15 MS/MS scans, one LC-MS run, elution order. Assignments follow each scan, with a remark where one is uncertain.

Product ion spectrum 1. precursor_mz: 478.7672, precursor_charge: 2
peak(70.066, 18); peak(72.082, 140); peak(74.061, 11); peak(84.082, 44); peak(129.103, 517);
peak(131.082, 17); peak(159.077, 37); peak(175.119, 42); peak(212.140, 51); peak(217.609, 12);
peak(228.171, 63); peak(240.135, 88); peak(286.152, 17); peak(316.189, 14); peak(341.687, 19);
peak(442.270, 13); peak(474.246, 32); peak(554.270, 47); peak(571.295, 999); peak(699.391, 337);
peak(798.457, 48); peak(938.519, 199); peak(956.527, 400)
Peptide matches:
  GTVKPNANR - firm
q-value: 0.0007
Ions assigned: imm(P) = 70.066 | imm(V) = 72.082 | imm(T) = 74.061 | imm(K-NH3) = 84.082 | a2 = 131.082 | b2 = 159.077 | y1 = 175.119 | VK internal = 228.171 | b3-H2O = 240.135 | y5^2 = 286.152 | y6-NH3^2 = 341.687 | y4 = 474.246 | y5-NH3 = 554.270 | y5 = 571.295 | y6 = 699.391 | y7 = 798.457 | p = 956.527

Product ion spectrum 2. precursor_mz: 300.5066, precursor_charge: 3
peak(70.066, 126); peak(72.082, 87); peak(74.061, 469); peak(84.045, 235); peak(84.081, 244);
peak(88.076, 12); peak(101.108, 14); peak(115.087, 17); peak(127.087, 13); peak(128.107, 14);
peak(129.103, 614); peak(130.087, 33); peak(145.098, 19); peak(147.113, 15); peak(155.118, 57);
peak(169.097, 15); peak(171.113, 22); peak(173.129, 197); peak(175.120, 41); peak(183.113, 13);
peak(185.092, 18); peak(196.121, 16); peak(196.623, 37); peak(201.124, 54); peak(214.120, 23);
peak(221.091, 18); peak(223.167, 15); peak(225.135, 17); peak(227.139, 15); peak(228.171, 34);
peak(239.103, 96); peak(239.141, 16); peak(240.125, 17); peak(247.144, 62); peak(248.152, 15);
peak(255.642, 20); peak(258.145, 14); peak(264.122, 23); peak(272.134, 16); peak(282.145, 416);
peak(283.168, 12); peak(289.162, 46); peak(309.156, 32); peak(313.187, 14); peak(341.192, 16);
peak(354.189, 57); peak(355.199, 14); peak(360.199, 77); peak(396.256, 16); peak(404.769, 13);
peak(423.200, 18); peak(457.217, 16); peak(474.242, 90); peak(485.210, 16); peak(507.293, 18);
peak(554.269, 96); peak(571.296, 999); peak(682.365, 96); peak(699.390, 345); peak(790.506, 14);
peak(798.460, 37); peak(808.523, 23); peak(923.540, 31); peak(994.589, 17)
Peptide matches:
  TVKPNANR - firm
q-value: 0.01
Ions assigned: imm(P) = 70.066 | imm(V) = 72.082 | a1 = 74.061 | imm(K-NH3) = 84.081 | imm(K) = 101.108 | a2 = 173.129 | y1 = 175.120 | b2-H2O = 183.113 | b2 = 201.124 | VK internal = 228.171 | y2-NH3 = 272.134 | y2 = 289.162 | y3 = 360.199 | y4-NH3 = 457.217 | y4 = 474.242 | y5-NH3 = 554.269 | y5 = 571.296 | y6-NH3 = 682.365 | y6 = 699.390 | y7 = 798.460

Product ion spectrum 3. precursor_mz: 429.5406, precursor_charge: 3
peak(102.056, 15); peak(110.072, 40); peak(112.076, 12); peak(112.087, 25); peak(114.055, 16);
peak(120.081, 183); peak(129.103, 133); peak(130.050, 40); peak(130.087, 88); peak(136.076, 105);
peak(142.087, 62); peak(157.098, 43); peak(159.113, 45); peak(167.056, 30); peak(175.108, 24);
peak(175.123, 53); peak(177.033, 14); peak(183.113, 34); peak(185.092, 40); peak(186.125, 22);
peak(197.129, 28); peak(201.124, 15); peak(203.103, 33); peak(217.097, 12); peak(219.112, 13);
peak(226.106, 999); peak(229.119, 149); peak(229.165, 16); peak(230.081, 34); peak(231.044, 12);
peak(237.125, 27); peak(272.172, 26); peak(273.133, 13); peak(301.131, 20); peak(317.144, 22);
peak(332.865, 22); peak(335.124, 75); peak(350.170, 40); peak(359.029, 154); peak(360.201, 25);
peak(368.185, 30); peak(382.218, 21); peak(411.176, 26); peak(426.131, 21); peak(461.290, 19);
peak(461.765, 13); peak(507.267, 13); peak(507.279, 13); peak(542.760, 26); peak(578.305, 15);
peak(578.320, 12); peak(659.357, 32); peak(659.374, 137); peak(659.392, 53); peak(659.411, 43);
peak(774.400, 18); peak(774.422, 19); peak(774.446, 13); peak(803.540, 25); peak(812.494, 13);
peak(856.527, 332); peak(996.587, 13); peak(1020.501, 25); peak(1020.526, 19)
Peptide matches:
  TTYM[Oxidation]DPTGKTR - good
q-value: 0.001
Ions assigned: imm(R-NH3) = 112.087 | imm(Y) = 136.076 | a2 = 175.108 | b2-H2O = 185.092 | b2 = 203.103 | y4 = 461.290 | y9^2 = 542.760 | y6 = 659.392 | y7 = 774.400

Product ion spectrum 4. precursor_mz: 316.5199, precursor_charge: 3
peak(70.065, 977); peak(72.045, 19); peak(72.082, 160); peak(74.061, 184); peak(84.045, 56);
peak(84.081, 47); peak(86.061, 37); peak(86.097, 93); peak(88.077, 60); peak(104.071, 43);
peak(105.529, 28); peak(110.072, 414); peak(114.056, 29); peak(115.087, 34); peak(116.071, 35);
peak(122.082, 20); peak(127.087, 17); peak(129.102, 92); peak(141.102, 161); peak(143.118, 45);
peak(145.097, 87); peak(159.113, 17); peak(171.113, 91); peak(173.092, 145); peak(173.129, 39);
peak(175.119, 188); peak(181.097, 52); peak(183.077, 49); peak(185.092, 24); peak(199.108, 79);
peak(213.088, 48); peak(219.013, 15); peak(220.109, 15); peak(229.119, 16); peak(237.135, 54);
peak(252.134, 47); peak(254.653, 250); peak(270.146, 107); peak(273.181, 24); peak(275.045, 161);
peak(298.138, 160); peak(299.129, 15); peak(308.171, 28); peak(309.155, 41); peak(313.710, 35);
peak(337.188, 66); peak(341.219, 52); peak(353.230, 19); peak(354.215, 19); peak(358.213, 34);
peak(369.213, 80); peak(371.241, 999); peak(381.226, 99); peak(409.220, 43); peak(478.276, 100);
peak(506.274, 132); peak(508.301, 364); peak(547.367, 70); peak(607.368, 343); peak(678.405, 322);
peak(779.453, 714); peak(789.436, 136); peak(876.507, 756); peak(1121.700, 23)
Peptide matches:
  APTAVHPVR - firm
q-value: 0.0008
Ions assigned: imm(P) = 70.065 | imm(V) = 72.082 | imm(T) = 74.061 | imm(H) = 110.072 | a2 = 141.102 | AV-CO internal = 143.118 | TA-CO internal = 145.097 | AV internal = 171.113 | TA internal = 173.092 | y1 = 175.119 | PT-H2O internal = 181.097 | PT internal = 199.108 | VH internal = 237.135 | b3-H2O = 252.134 | y4^2 = 254.653 | b3 = 270.146 | AVH internal = 308.171 | y3-H2O = 353.230 | y3-NH3 = 354.215 | PTAV internal = 369.213 | y3 = 371.241 | y7-H2O^2 = 381.226 | TAVH internal = 409.220 | PTAVH internal = 506.274 | y4 = 508.301 | y5 = 607.368 | y6 = 678.405 | y7 = 779.453 | y8 = 876.507

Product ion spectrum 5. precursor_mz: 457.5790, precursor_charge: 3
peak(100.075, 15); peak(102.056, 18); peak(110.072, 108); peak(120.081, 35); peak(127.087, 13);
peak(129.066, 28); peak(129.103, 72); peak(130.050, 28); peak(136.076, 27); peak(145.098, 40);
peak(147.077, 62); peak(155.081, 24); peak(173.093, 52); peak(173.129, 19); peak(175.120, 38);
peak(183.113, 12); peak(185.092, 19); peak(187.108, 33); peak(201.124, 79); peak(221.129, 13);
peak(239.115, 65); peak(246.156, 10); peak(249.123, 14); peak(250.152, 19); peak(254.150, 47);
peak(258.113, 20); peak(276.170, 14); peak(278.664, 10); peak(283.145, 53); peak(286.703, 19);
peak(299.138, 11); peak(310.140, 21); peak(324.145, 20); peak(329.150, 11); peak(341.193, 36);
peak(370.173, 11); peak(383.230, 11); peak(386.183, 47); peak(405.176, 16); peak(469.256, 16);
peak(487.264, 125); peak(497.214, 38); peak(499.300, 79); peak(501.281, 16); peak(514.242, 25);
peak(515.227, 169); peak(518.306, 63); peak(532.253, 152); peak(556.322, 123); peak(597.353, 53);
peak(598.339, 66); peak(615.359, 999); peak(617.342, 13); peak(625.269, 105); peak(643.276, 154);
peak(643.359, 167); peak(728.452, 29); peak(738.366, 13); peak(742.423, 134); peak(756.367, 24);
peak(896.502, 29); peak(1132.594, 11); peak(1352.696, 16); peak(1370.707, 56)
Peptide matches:
  HTFEQIPSRQK - firm
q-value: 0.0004
Ions assigned: imm(E) = 102.056 | imm(H) = 110.072 | imm(F) = 120.081 | y1-H2O = 129.103 | PS internal = 185.092 | TF-CO internal = 221.129 | b2 = 239.115 | TF internal = 249.123 | b4^2 = 258.113 | PSR internal = 341.193 | b6-NH3^2 = 370.173 | b3 = 386.183 | FEQ internal = 405.176 | PSRQ internal = 469.256 | b4-H2O = 497.214 | y4-NH3 = 501.281 | b4 = 515.227 | y4 = 518.306 | y5-H2O = 597.353 | y5-NH3 = 598.339 | y5 = 615.359 | y10^2 = 617.342 | b5-H2O = 625.269 | b5 = 643.276 | y6 = 728.452 | b6-H2O = 738.366 | b6 = 756.367 | y9 = 1132.594

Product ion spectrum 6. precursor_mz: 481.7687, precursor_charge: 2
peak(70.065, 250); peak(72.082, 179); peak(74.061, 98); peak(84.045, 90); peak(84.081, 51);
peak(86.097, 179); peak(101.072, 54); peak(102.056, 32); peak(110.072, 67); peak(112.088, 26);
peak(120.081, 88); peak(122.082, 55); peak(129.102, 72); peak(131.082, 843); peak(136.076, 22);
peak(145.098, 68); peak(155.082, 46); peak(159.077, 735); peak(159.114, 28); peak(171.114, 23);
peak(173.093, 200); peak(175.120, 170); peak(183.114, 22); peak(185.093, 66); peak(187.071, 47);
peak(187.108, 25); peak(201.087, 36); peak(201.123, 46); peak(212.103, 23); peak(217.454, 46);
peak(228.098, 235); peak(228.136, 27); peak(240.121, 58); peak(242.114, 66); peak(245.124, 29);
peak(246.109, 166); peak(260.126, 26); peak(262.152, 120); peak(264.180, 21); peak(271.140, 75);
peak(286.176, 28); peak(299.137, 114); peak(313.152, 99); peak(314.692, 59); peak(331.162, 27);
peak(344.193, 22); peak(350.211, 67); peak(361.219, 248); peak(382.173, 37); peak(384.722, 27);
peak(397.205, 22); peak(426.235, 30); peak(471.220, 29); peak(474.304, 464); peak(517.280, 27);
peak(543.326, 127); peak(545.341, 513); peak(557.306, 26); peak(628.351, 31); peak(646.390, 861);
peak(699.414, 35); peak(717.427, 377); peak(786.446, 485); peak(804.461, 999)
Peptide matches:
  SASATALVSR - firm
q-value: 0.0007
Ions assigned: imm(V) = 72.082 | imm(T) = 74.061 | imm(L/I) = 86.097 | imm(R-NH3) = 112.088 | a2 = 131.082 | AT-CO internal = 145.098 | AT-H2O internal = 155.082 | b2 = 159.077 | VS-CO internal = 159.114 | AT internal = 173.093 | y1 = 175.120 | VS internal = 187.108 | b3-H2O = 228.098 | SAT-H2O internal = 242.114 | y2-NH3 = 245.124 | b3 = 246.109 | SAT internal = 260.126 | y2 = 262.152 | TAL internal = 286.176 | b4-H2O = 299.137 | y6-H2O^2 = 314.692 | ASAT internal = 331.162 | y3-NH3 = 344.193 | y7-H2O^2 = 350.211 | y3 = 361.219 | b6-H2O = 471.220 | y4 = 474.304 | y5 = 545.341 | y6 = 646.390 | y7-H2O = 699.414 | y7 = 717.427 | y8-H2O = 786.446 | y8 = 804.461

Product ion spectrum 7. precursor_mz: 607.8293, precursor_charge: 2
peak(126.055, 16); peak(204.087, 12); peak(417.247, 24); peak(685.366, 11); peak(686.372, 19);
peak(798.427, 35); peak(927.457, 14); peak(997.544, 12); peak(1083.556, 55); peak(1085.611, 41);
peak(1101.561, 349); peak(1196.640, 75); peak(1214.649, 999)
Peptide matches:
  EAAQLREERL - good
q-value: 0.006
Ions assigned: y3 = 417.247 | y5-NH3 = 685.366 | b8 = 927.457 | y8-NH3 = 997.544 | b9 = 1083.556 | y9 = 1085.611 | p = 1214.649

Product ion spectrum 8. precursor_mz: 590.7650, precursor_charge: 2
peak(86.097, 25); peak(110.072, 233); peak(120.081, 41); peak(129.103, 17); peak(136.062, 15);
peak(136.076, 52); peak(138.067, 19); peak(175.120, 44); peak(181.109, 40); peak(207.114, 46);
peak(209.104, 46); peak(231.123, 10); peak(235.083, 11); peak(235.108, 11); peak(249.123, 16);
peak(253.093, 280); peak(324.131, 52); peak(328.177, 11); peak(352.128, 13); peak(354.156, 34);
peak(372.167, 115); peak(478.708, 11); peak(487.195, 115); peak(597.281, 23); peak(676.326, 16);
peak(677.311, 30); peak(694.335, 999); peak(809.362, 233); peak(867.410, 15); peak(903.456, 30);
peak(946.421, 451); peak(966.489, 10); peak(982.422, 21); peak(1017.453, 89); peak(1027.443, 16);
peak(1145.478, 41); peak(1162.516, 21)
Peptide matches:
  YAHDPSGMFR - firm
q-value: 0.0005
Ions assigned: imm(H) = 110.072 | imm(F) = 120.081 | imm(Y) = 136.076 | y1 = 175.120 | AH-CO internal = 181.109 | a2 = 207.114 | AH internal = 209.104 | b2 = 235.108 | HD internal = 253.093 | AHD internal = 324.131 | b3-H2O = 354.156 | b3 = 372.167 | b4 = 487.195 | y5 = 597.281 | y6-H2O = 676.326 | y6-NH3 = 677.311 | y6 = 694.335 | y7 = 809.362 | y8 = 946.421 | y9 = 1017.453

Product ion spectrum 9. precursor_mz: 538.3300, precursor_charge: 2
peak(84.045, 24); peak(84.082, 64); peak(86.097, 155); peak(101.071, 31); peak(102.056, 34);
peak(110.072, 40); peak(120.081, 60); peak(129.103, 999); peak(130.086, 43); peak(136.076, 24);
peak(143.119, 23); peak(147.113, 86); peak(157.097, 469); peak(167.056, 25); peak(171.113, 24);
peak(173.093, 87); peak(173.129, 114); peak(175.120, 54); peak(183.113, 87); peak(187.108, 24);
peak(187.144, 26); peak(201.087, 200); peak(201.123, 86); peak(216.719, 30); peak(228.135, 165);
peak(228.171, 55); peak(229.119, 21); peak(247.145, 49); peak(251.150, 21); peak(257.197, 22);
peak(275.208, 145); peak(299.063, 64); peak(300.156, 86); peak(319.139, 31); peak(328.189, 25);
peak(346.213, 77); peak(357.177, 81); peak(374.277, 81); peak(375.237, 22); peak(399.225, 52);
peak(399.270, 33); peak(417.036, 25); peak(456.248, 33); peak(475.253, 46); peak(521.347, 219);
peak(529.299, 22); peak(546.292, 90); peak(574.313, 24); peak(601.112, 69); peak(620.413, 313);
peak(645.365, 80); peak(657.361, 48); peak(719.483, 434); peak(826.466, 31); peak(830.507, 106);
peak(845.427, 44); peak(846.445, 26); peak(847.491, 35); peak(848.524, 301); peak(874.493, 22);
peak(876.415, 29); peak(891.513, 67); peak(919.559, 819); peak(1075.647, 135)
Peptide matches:
  GVAEVVFVKK - firm
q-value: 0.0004
Ions assigned: imm(E-H2O) = 84.045 | imm(K-NH3) = 84.082 | imm(E) = 102.056 | imm(F) = 120.081 | a2 = 129.103 | y1-NH3 = 130.086 | VA-CO internal = 143.119 | y1 = 147.113 | b2 = 157.097 | VA internal = 171.113 | AE-CO internal = 173.093 | AE internal = 201.087 | EV-CO internal = 201.123 | b3 = 228.135 | VK internal = 228.171 | EV internal = 229.119 | VF internal = 247.145 | y2-H2O = 257.197 | y2 = 275.208 | VAE internal = 300.156 | EVV internal = 328.189 | VVF internal = 346.213 | b4 = 357.177 | y3 = 374.277 | FVK internal = 375.237 | VAEV internal = 399.225 | b5 = 456.248 | EVVF internal = 475.253 | y4 = 521.347 | y5 = 620.413 | y6 = 719.483 | y7-H2O = 830.507 | y7 = 848.524 | y8 = 919.559 | p = 1075.647

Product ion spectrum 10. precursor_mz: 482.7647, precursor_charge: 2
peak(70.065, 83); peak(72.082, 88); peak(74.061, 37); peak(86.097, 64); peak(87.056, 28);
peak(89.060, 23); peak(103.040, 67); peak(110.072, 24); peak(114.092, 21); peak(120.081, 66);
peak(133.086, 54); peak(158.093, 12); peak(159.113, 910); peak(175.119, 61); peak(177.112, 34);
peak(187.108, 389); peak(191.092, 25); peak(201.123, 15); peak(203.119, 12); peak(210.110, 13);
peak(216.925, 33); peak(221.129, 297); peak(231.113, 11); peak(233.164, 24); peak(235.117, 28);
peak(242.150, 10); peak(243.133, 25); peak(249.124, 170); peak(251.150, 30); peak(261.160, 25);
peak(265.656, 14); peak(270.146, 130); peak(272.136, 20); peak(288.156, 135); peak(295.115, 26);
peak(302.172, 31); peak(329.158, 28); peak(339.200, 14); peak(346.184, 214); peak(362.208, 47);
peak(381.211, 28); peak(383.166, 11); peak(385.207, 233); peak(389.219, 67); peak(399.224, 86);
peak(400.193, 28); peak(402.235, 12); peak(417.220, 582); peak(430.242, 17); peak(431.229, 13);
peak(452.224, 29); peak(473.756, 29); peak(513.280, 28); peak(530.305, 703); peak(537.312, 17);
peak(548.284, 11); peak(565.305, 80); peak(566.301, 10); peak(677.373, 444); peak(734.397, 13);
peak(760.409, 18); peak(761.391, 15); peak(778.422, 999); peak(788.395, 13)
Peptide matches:
  SVTFLAGNR - firm
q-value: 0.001
Ions assigned: imm(V) = 72.082 | imm(T) = 74.061 | imm(L/I) = 86.097 | imm(N) = 87.056 | imm(F) = 120.081 | y1-NH3 = 158.093 | a2 = 159.113 | y1 = 175.119 | b2 = 187.108 | VT internal = 201.123 | TF-CO internal = 221.129 | TF-H2O internal = 231.113 | FL-CO internal = 233.164 | LAG internal = 242.150 | TF internal = 249.124 | FL internal = 261.160 | y5^2 = 265.656 | b3-H2O = 270.146 | y2-NH3 = 272.136 | b3 = 288.156 | y3-NH3 = 329.158 | y3 = 346.184 | TFL internal = 362.208 | FLAG internal = 389.219 | y4-NH3 = 400.193 | y4 = 417.220 | y8-H2O^2 = 430.242 | p-H2O^2 = 473.756 | y5-NH3 = 513.280 | y5 = 530.305 | y6 = 677.373 | y7-H2O = 760.409 | y7-NH3 = 761.391 | y7 = 778.422

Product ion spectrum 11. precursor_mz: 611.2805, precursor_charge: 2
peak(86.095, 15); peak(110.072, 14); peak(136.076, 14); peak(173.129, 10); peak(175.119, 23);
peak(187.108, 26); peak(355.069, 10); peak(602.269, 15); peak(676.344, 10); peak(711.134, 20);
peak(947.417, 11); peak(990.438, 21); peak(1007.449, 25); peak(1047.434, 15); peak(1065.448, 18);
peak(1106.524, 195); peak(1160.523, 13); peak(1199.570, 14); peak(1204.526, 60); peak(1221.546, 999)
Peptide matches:
  SVYYNEAYGR - tentative
Ions assigned: imm(Y) = 136.076 | y1 = 175.119 | b2 = 187.108 | p-H2O^2 = 602.269 | b8 = 990.438 | b9 = 1047.434 | p = 1221.546

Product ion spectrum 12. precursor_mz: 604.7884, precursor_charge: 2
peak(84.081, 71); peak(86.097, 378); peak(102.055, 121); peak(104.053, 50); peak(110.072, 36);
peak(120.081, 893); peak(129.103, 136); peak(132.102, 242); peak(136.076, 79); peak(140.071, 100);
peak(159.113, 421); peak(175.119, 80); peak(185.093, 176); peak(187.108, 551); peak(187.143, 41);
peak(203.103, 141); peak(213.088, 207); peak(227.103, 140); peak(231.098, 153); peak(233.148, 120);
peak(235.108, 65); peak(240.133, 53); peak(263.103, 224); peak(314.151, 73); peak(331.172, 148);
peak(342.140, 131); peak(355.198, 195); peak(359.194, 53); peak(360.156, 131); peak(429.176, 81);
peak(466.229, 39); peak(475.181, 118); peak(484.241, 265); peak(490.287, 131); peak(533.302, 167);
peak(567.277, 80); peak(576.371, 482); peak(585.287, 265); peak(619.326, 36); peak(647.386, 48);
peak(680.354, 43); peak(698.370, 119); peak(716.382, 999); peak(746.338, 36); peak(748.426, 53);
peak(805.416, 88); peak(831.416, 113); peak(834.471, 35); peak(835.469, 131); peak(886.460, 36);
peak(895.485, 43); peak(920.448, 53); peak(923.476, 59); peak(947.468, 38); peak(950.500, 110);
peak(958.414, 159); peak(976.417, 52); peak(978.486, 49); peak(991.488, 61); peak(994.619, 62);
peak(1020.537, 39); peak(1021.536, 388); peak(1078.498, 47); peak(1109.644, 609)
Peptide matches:
  ETFDPEKETI - firm
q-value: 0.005
Ions assigned: imm(K-NH3) = 84.081 | imm(L/I) = 86.097 | a1 = 102.055 | imm(F) = 120.081 | y1 = 132.102 | a2 = 203.103 | b2-H2O = 213.088 | PE internal = 227.103 | b2 = 231.098 | y2 = 233.148 | FD-CO internal = 235.108 | FD internal = 263.103 | PEK internal = 355.198 | KET internal = 359.194 | b3-H2O = 360.156 | b4-H2O = 475.181 | PEKE internal = 484.241 | y4 = 490.287 | PEKET internal = 585.287 | y5 = 619.326 | y6-H2O = 698.370 | y6 = 716.382 | y7 = 831.416 | b8-H2O = 958.414 | b8 = 976.417 | y8 = 978.486

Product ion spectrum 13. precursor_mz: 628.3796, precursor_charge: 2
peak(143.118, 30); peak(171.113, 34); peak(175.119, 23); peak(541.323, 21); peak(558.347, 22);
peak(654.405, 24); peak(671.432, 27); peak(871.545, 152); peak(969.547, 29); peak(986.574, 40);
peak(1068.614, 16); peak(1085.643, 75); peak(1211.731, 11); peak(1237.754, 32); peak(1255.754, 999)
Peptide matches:
  AVVDTVIGGRLR - firm
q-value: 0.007
Ions assigned: a2 = 143.118 | b2 = 171.113 | y1 = 175.119 | b11^2 = 541.323 | y5 = 558.347 | y6-NH3 = 654.405 | y6 = 671.432 | y8 = 871.545 | y9-NH3 = 969.547 | y9 = 986.574 | y10-NH3 = 1068.614 | y10 = 1085.643 | p = 1255.754

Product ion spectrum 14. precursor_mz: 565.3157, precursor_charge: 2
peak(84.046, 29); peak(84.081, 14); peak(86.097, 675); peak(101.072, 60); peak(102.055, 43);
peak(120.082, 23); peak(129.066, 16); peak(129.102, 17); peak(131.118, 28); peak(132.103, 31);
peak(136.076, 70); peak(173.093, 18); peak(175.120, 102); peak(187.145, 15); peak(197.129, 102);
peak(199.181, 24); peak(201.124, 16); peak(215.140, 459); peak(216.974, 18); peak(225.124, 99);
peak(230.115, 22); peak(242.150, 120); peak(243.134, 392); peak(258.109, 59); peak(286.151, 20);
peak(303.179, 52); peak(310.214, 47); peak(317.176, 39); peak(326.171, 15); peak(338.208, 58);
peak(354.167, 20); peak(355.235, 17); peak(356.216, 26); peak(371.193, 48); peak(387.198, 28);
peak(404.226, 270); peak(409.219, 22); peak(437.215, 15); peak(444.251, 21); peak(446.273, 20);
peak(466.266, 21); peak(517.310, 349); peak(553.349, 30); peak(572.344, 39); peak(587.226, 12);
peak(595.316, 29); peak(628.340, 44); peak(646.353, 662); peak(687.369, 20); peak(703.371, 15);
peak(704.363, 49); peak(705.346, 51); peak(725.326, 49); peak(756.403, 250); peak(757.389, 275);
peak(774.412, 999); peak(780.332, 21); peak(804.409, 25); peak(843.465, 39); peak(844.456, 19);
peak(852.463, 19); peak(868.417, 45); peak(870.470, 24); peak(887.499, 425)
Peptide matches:
  ELIQEITQR - firm
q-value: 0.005
Ions assigned: imm(E-H2O) = 84.046 | imm(L/I) = 86.097 | imm(Q) = 101.072 | a1 = 102.055 | y1 = 175.120 | a2 = 215.140 | b2-H2O = 225.124 | TQ internal = 230.115 | IQ internal = 242.150 | b2 = 243.134 | QE internal = 258.109 | y2-NH3 = 286.151 | y2 = 303.179 | b3-H2O = 338.208 | LIQ internal = 355.235 | b3 = 356.216 | IQE internal = 371.193 | y3-NH3 = 387.198 | y3 = 404.226 | y7^2 = 444.251 | b4-H2O = 466.266 | y4 = 517.310 | b5-H2O = 595.316 | y5-H2O = 628.340 | y5 = 646.353 | y6-H2O = 756.403 | y6-NH3 = 757.389 | y6 = 774.412 | y7-NH3 = 870.470 | y7 = 887.499

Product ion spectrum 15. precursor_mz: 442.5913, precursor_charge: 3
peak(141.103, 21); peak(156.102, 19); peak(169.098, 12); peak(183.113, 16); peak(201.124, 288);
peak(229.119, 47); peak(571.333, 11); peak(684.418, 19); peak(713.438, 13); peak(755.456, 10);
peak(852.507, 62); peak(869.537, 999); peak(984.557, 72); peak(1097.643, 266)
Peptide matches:
  DILDPALLRSGR - good
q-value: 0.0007
Ions assigned: PA-CO internal = 141.103 | PA internal = 169.098 | a2 = 201.124 | b2 = 229.119 | y5-NH3 = 571.333 | y6-NH3 = 684.418 | y7-NH3 = 755.456 | y8-NH3 = 852.507 | y8 = 869.537 | y9 = 984.557 | y10 = 1097.643

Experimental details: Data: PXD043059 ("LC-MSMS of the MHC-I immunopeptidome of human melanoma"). In terms of species, the sample is from Homo sapiens. Conditions of this sample: extract: MHC class I immunoprecipitated peptides. Protease: none. Which instrument? orbitrap.